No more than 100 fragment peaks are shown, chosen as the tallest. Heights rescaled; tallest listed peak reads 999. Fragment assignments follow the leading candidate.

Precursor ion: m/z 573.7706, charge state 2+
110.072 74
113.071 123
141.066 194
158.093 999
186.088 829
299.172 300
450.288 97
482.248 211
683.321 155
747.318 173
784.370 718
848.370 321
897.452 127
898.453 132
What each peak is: 110.072 is imm(H); 158.093 is a2; 186.088 is b2; 299.172 is b3; 482.248 is y4-CH4SO; 683.321 is y6-CH4SO; 747.318 is y6; 784.370 is y7-CH4SO; 848.370 is y7; 897.452 is y8-CH4SO; 898.453 is y8-CH4SO isotope
Top candidate: NAITSNHM[+15.9949]SR - 0.90
PTMs: oxidation on M8 | Mass error: +1.6 ppm | Matched intensity: 91% | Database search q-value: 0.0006 | Observed mass: 1145.527 Da

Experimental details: The sample under study is from Equus caballus. Proteins were subjected to digestion with trypsin. Tandem mass spectra were obtained on Q Exactive.